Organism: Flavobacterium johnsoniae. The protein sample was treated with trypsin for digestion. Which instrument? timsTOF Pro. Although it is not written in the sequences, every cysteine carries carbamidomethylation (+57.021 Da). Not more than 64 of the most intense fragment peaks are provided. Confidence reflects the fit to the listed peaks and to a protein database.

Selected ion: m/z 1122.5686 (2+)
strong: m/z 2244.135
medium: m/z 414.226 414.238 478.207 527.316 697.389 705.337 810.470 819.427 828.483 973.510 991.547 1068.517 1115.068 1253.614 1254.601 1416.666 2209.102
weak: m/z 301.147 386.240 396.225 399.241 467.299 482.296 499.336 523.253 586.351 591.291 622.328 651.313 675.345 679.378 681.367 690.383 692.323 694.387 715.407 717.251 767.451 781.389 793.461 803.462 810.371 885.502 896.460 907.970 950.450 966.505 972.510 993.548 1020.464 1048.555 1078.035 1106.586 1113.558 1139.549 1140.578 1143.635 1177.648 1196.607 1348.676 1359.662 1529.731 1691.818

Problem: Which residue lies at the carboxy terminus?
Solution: R, that is, arginine.

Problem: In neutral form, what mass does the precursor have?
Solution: 2243.123 Da. Working: subtract the proton mass 1.00728 from the m/z, then multiply by 2.

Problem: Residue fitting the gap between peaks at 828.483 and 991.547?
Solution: A residue mass of 163.063, that of tyrosine (Y), matches the observed gap of 163.064.

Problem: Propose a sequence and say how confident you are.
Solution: SGGVLISTLYGGASYLNLMN[+0.9840]GR
Estimated probability: 0.90

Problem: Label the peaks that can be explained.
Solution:
b_4	301.147
a_5	386.240
b_5-H2O	396.225
b_5	414.238
y_4	478.207
b_6	527.316
y_5	591.291
b_8-H2O	697.389
y_6	705.337
b_8	715.407
b_9-H2O	810.470
b_9	828.483
y_18^2	972.510
b_10	991.547
b_11	1048.555
y_9	1068.517
p-H2O^2	1113.558
y_10	1139.549
y_12	1253.614
y_13	1416.666
y_14	1529.731
p	2244.135